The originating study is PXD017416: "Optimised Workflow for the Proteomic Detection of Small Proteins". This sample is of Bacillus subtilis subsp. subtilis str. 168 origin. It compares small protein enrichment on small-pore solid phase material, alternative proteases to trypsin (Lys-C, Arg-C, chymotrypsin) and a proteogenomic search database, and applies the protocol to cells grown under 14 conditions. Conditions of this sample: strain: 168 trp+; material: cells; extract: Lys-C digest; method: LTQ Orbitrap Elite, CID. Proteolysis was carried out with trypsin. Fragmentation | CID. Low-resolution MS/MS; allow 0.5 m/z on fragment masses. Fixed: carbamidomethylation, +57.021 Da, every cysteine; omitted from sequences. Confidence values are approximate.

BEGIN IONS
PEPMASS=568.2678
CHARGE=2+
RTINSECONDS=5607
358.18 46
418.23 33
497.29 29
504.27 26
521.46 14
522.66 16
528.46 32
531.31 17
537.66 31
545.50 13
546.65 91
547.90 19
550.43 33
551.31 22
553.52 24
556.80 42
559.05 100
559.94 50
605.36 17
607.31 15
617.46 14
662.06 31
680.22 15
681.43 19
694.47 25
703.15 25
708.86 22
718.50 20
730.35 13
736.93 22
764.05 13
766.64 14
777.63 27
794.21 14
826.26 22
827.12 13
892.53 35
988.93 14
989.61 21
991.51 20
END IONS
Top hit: [Carbamyl]-TVDDMIEAAK 85%; something unlisted 15%
Modified residues: carbamylation on the N-terminus | Precursor error: -1.4 ppm | Explained intensity: 27% | Cleavages seen: 6 of 9 | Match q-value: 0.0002 | Source protein: Pyridoxine kinase (pdxK, P39610) | Protein positions: 156-165
Fragment ions:
- y4, 418.23
- y5, 531.31
- precursor-H2O^2+, 559.05
- b5, 605.36
- b6, 718.50
- y7, 777.63
- y8, 892.53
- b9, 989.61
- y9, 991.51